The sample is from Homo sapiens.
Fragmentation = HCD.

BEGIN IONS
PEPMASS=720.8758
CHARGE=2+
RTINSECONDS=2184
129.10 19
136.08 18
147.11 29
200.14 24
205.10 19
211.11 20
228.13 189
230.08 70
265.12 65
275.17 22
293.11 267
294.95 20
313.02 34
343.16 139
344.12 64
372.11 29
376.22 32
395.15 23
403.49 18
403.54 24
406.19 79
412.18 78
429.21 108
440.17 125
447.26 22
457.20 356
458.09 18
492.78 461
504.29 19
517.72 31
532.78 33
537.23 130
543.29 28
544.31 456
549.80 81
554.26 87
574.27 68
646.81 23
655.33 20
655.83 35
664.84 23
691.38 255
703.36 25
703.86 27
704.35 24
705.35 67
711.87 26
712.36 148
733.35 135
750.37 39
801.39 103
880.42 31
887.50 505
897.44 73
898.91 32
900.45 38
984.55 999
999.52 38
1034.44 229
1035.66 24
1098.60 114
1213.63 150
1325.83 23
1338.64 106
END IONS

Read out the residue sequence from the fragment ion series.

Converting the precursor at m/z 720.8758 (2+) to neutral mass gives 1439.737 Da.

The y series is read from the C-terminus and starts from water plus a proton (19.018):
y1 147.11: +128.09 = K
y2 275.17: +128.06 = Q
y3 376.22: +101.05 = T
y4 447.26: +71.04 = A
y5 544.31: +97.05 = P
y6 691.38: +147.07 = F
y8 887.50: +196.12 = a gap that could be P + V
y9 984.55: +97.05 = P
y10 1098.60: +114.05 = N
y11 1213.63: +115.03 = D
Beyond the last y ion, up to the whole peptide (MH+): 227.11 = a gap that could be L/I + N, or Q + V

Stepping through the b ions from the N-terminus, beginning from a proton (1.007):
b2 228.13: +227.12 = a gap that could be A + R, or L/I + N, or Q + V
b3 343.16: +115.03 = D
b4 457.20: +114.04 = N
b5 554.26: +97.06 = P
b? 897.44: +343.18 = residues left unassigned

So far the sequence reads <227.12>DNP<196.12>FPATQK, with masses in place of the unread parts.

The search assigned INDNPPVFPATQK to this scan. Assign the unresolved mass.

227.12: IN, 227.127 by calculation
196.12: PV, 196.121 by calculation
The whole peptide comes to 1439.741 Da, against 1439.737 measured.

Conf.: near certain, 99%
Peak identities:
mz,ion
129.10,y1-H2O
147.11,y1
200.14,a2
211.11,b2-NH3
228.13,b2
230.08,internal ND
275.17,y2
343.16,b3
344.12,internal NDN
376.22,y3
429.21,a4
440.17,b4-NH3
447.26,y4
457.20,b4
492.78,y9 2+
537.23,b5-NH3
544.31,y5
549.80,y10 2+
554.26,b5
655.33,y12-H2O 2+
655.83,y12-NH3 2+
691.38,y6
711.87,parent-H2O 2+
712.36,parent-NH3 2+
733.35,b7-NH3
880.42,b8-NH3
887.50,y8
897.44,b8
984.55,y9
1098.60,y10
1213.63,y11